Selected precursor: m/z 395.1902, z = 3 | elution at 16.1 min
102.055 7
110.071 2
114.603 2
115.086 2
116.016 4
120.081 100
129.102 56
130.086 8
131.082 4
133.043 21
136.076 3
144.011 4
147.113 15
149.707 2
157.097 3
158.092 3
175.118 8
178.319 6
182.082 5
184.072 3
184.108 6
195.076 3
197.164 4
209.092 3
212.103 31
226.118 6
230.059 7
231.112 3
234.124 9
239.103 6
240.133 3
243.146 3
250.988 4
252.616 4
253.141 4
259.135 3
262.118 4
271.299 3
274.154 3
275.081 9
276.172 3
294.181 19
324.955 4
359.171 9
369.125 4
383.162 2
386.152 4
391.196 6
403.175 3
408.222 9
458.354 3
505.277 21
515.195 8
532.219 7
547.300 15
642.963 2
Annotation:
| m/z | ion |
|---|---|
| 147.11 | y1 |
| 294.18 | y2 |
| 408.22 | y3 |
| 505.28 | y4 |
| 253.14 | y4++ |
| 391.20 | y6++ |
| 275.08 | b2 |
| 403.18 | b3 |
| 532.22 | b4 |
| 129.10 | y1-H2O |
| 130.09 | y1-NH3 |
| 276.17 | y2-H2O |
| 386.15 | b3-NH3 |
| 515.20 | b4-NH3 |
| 133.04 | a1 |
| 184.11 | int(PN-CO) |
| 212.10 | int(PN) |
| 234.12 | int(NF-CO) |
| 243.15 | int(NK) |
| 262.12 | int(NF) |
| 359.17 | int(FPN) |
| 102.06 | immonium E |
| 120.08 | immonium F |
Proposed peptide: C[Carbamidomethyl]NKEFPNFK (high)
Modified residues: carbamidomethylation on C1
Formula: C53H78N14O15S
Monoisotopic mass: 1182.5492 Da
Error: -0.3 ppm
Explained intensity: 73%
Bond coverage: 7 of 8
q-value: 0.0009
Precursor neutral mass: 1182.549 Da
Order not fixed by the main ion series: C1-N2

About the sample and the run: The sample is from Xenopus laevis. Experimental condition: material: egg extract replicating chromatin; fraction: band 08. The protein sample was treated with trypsin for digestion. Instrument = Orbitrap Fusion Lumos.